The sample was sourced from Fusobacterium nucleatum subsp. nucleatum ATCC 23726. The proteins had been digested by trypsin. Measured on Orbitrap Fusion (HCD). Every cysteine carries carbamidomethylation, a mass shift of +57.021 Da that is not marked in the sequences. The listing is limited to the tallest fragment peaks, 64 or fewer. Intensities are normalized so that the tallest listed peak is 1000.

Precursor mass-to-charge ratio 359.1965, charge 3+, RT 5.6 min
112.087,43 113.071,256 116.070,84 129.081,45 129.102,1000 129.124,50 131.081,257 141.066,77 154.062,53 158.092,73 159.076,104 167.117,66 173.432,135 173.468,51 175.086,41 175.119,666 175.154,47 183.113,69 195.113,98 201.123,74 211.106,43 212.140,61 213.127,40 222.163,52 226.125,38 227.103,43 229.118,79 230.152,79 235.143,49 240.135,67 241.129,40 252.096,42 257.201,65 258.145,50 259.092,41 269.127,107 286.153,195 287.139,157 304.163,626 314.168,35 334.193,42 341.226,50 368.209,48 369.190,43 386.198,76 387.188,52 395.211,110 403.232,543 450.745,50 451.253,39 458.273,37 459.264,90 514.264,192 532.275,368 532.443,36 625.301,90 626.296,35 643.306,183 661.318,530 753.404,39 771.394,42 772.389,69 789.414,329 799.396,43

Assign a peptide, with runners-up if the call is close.
GTKKEEVER
Estimated confidence: firm

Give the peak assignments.
112.087 = Imm-R-NH3, 131.081 = a2, 141.066 = b2-H2O, 158.092 = y1-NH3, 159.076 = b2, 175.119 = y1, 201.123 = int(EV-CO), 212.140 = int(TK-H2O), 229.118 = int(EV), 230.152 = int(TK), 240.135 = int(KE-H2O), 257.201 = int(KK), 258.145 = int(KE), 259.092 = int(EE), 286.153 = y2-H2O, 287.139 = y2-NH3, 304.163 = y2, 387.188 = int(KEE), 395.211 = y6++, 403.232 = y3, 450.745 = y7-NH3++, 514.264 = y4-H2O, 532.275 = y4, 643.306 = y5-H2O, 661.318 = y5, 772.389 = y6-NH3, 789.414 = y6

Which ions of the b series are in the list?
b2.

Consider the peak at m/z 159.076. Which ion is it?
The m/z 159.076 peak is b2, meaning the first 2 residues (GT), charge 1+.

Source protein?
Elongation factor Tu (tuf, Q8R603), residues 281 to 289.

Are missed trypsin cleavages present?
The missed-cleavage count is 2, with no cut after K3 and K4.